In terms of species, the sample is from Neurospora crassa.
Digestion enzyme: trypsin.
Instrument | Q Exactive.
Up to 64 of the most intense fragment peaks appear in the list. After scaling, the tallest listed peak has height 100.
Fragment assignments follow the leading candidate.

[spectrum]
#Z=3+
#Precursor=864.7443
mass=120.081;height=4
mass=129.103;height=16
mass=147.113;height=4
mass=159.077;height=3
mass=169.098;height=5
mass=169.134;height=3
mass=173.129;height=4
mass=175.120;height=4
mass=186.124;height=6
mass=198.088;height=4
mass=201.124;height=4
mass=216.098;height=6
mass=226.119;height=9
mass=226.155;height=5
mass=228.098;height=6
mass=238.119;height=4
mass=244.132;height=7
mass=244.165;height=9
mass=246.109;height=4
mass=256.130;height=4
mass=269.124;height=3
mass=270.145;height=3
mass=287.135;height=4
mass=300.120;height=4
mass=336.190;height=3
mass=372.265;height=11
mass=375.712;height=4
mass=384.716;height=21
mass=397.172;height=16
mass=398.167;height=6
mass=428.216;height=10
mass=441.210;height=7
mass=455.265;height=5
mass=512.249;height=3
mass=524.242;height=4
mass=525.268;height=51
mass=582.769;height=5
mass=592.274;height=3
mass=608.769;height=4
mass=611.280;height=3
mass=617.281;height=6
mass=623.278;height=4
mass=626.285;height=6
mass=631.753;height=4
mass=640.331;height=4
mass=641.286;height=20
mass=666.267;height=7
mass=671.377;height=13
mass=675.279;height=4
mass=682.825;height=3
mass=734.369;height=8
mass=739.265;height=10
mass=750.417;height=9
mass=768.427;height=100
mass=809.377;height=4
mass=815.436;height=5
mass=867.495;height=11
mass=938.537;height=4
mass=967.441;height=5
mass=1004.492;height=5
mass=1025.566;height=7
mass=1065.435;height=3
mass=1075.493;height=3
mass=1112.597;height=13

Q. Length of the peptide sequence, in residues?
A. The peptide is 26 residues long.

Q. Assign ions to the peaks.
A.
- 129.103: y1-H2O
- 147.113: y1
- 159.077: internal AS
- 169.098: internal PA
- 173.129: internal SI-CO
- 198.088: internal NT-H2O
- 201.124: internal SI
- 216.098: internal NT
- 226.119: b2-H2O
- 226.155: y2-H2O
- 228.098: internal SSA-H2O
- 238.119: internal PAS-H2O
- 244.132: b2
- 244.165: y2
- 246.109: internal SSA
- 256.130: internal PAS
- 269.124: internal ANT-H2O
- 287.135: internal ANT
- 300.120: internal PSD
- 336.190: y6 2+
- 372.265: y3
- 375.712: y7-H2O 2+
- 384.716: y7 2+
- 397.172: internal PPSD
- 428.216: internal PSDK
- 441.210: b5-H3PO4
- 512.249: b6-H3PO4
- 525.268: internal PPSDK
- 631.753: b13-H2O 2+
- 641.286: b7-H3PO4
- 671.377: y6
- 675.279: b14-H2O 2+
- 739.265: b7
- 750.417: y7-H2O
- 768.427: y7
- 809.377: b9-H3PO4
- 867.495: y8
- 938.537: y9
- 967.441: b11-H3PO4
- 1004.492: b22-H3PO4 2+
- 1025.566: y10
- 1065.435: b11
- 1112.597: y11

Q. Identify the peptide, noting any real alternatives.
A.
* DKAGS[Phospho]AEPASANTSISSAVPPSDKPK | firm, 98%

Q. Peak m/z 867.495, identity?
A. At m/z 867.495: y8, corresponding to the last 8 residues (VPPSDKPK), charge 1+.

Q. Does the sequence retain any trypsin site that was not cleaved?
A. 1 missed: after K2.

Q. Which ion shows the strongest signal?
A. For m/z 768.427, the assignment is y7: the last 7 residues (PPSDKPK), charge 1+.